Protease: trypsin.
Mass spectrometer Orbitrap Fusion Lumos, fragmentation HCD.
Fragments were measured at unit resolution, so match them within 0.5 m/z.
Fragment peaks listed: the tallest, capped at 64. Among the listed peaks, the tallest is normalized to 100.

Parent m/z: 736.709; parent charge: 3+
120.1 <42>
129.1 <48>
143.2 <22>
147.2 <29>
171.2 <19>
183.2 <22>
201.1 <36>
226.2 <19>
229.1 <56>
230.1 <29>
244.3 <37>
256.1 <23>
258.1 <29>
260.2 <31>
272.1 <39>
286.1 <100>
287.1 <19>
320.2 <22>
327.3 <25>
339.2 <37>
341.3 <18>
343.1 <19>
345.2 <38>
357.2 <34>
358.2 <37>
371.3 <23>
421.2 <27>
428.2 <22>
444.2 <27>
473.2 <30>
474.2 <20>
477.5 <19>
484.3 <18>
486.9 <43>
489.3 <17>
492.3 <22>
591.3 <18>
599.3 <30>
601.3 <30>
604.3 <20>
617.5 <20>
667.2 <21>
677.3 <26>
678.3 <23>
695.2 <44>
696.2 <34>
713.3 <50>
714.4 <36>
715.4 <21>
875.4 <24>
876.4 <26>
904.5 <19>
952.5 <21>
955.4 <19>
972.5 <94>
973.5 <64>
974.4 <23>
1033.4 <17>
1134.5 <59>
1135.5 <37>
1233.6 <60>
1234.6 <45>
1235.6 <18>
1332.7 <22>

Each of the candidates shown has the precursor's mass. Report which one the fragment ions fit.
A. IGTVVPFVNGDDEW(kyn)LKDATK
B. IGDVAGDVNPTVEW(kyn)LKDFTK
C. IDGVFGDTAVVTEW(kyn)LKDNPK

C
Matched b and y ions per candidate: 5 for A, 4 for B and 16 for C.

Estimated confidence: good, 90%
Labelled peaks: 120.1 = imm. F | 129.1 = y1-H2O | 147.2 = y1 | 201.1 = a2 | 226.2 = y2-H2O | 229.1 = b2 | 244.3 = y2 | 258.1 = a3 | 286.1 = b3 | 358.2 = y3 | 473.2 = y4 | 601.3 = y5 | 617.5 = y10^2 | 667.2 = y11^2 | 714.4 = y6 | 715.4 = y6 iso1 | 876.4 = b9 | 904.5 = y7 | 1033.4 = y8 | 1134.5 = y9 | 1135.5 = y9 iso1 | 1233.6 = y10 | 1234.6 = y10 iso1 | 1332.7 = y11